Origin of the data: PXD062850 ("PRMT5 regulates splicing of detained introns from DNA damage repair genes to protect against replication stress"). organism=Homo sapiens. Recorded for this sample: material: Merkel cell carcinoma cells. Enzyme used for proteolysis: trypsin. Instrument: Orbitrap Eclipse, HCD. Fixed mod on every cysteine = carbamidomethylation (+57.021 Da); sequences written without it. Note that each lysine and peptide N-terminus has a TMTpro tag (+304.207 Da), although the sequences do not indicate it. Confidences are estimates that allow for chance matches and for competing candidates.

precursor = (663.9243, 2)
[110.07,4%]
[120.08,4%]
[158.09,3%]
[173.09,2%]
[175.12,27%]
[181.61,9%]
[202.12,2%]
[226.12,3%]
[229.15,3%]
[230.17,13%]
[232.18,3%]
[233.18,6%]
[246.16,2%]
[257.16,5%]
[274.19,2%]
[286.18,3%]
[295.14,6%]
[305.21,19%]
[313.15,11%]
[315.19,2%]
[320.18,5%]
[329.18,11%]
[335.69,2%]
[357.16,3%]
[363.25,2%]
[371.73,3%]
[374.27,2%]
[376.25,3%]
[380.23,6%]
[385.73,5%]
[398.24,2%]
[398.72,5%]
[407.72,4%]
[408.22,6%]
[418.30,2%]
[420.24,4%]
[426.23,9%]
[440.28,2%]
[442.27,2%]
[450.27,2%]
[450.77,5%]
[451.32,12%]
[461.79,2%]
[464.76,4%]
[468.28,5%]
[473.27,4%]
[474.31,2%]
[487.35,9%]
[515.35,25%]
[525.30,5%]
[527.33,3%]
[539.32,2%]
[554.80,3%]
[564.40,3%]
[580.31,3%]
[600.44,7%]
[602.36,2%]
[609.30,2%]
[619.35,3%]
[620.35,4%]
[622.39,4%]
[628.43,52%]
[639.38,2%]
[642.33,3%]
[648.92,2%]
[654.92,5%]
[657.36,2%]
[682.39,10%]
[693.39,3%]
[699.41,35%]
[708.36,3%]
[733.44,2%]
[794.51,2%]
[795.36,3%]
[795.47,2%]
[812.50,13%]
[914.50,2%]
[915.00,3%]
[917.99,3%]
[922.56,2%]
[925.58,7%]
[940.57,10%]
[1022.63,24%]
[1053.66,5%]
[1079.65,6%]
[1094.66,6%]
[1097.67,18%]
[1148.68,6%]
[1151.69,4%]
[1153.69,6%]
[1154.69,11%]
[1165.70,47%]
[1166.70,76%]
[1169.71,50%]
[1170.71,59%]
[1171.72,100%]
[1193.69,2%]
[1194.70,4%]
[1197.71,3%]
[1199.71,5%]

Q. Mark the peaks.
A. y1 +R (175.12); y2 +V (274.19); y5 +SQL (602.36); y6 +P (699.41); y7 +L (812.50); y8 +L (925.58); b2 +PL (515.35); b3 +L (628.43); b6 +PSQ (940.57); b7 +L (1053.66); y1-NH3 (158.09); y2-NH3 (257.16); y6-NH3 (682.39); y7-NH3 (795.47); y7-NH3 2+ (398.24); b5-H2O (794.51); b6-H2O (922.56); a1 (374.27); a2 (487.35); a3 (600.44); precursor-H2O 2+ (654.92); internal PSQ-H2O (295.14); internal PSQ (313.15); internal LPSQ (426.23); internal PSQLV (525.30); cleaved tag (305.21)

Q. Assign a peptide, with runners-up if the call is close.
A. {"PLLPSQLVR": 0.99}

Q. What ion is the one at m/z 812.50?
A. The identity of the m/z 812.50 peak is y7: the last 7 residues (LPSQLVR), charge 1+.